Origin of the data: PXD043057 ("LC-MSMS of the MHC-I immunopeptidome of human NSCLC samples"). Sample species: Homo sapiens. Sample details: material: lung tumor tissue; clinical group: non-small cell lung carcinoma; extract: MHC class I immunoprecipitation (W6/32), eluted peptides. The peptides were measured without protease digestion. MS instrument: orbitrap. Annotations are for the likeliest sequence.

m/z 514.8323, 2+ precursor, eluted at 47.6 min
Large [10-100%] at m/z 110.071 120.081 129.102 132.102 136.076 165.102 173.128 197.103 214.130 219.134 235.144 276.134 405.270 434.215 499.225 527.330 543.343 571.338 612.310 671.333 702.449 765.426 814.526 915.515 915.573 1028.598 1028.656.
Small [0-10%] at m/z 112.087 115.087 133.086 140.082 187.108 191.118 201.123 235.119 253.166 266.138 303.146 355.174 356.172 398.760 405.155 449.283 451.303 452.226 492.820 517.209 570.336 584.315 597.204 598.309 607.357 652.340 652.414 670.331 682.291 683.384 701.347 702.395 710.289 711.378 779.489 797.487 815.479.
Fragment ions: {"132.102": "y1 +I", "702.449": "y6", "214.130": "b2 +GR", "527.330": "b5 +LTV", "398.760": "b7(2+) +LR", "449.283": "b8(2+) +T", "197.103": "b2-NH3", "779.489": "b7-NH3", "1028.656": "p", "112.087": "immonium R-NH3"}
Interpretation: GRLTVLRTI
Reliability: probable
PTMs: none; Formula: C45H85N15O12; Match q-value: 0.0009; Taxon: Homo sapiens